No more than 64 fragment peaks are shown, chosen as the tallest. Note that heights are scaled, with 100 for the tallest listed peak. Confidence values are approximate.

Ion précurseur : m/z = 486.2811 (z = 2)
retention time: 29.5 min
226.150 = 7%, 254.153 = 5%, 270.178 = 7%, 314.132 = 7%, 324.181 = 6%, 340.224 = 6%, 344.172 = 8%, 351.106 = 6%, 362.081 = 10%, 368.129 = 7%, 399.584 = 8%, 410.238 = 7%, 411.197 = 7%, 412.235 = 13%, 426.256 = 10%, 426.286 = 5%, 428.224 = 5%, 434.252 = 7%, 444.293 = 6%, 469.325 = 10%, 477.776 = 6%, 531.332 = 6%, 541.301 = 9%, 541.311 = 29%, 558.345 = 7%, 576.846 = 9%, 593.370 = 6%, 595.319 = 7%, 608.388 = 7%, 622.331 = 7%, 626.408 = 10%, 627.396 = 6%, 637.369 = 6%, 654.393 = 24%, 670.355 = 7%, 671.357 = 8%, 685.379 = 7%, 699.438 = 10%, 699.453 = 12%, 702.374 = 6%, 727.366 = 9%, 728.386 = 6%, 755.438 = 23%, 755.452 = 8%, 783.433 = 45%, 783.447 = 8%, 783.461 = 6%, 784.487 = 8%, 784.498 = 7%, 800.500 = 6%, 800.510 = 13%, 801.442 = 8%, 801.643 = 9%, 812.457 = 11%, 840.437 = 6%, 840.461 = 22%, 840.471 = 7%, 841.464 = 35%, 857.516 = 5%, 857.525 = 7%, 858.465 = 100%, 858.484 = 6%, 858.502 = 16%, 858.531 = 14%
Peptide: IGVRDLEGL (0.99)
Modified residues: none; Calculated monoisotopic mass: 970.5447 Da; Matched intensity: 40%; Bonds covered: 8 of 8; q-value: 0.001; Neutral mass: 970.548 Da; Residues the ladder does not order: none
Fragment ions: 270.18 (b3); 426.29 (b4); 428.22 (internal GVRD); 541.31 (b5); 637.37 (b6-NH3); 654.39 (b6); 702.37 (y6); 755.44 (a7); 783.43 (b7); 801.44 (y7); 812.46 (a8); 840.46 (b8); 858.47 (y8)

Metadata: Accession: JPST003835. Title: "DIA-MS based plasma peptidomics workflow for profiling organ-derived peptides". Biological source: Mus musculus. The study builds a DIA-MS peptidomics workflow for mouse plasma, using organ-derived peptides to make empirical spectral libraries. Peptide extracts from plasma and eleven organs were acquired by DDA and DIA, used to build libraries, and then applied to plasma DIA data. The sample: material: plasma; extract: endogenous peptide extract. Prep note: protease digestion skipped. Spectra were acquired on timsTOF HT.